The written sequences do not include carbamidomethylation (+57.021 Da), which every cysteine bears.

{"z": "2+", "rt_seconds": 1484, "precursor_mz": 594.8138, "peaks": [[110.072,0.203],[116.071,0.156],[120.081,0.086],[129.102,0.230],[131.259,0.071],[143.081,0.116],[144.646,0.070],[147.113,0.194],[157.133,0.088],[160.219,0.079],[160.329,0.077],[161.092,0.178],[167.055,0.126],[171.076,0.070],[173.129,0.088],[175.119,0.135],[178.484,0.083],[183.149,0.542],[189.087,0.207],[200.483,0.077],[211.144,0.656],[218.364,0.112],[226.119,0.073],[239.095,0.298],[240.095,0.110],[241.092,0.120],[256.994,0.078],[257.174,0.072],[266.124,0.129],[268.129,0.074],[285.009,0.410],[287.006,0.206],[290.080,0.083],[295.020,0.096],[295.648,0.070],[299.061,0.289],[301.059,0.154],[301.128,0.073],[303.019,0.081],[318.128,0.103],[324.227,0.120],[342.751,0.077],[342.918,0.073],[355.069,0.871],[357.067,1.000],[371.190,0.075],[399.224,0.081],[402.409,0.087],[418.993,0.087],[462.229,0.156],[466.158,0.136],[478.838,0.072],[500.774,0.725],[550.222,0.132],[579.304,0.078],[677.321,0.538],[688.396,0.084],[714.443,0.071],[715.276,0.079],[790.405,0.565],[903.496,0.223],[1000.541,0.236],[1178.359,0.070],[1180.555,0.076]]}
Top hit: STPLISQSNNK
Conf.: very strong, 99%
Runners-up: none
Elemental formula: C49H85N15O19; Cleavages seen: 7 of 10; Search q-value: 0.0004; Organism: Phaffia rhodozyma
Annotation: 129.102 y1-H2O, 147.113 y1, 161.092 a2, 171.076 b2-H2O, 189.087 b2, 268.129 b3-H2O, 295.648 y5++, 324.227 internal PLI, 399.224 b4, 462.229 y4, 500.774 y9++, 677.321 y6, 790.405 y7, 903.496 y8, 1000.541 y9

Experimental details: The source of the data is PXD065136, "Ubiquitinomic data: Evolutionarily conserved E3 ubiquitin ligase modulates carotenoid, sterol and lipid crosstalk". Taxon: Phaffia rhodozyma. Experimental condition: strain: CBS 6938; genotype: wild type; material: cells; time: 12 h culture; extract: K-ε-GG ubiquitin remnant peptide enrichment. Protein digestion was performed with trypsin. MS2 spectra: HCD, acquired on Q Exactive HF-X.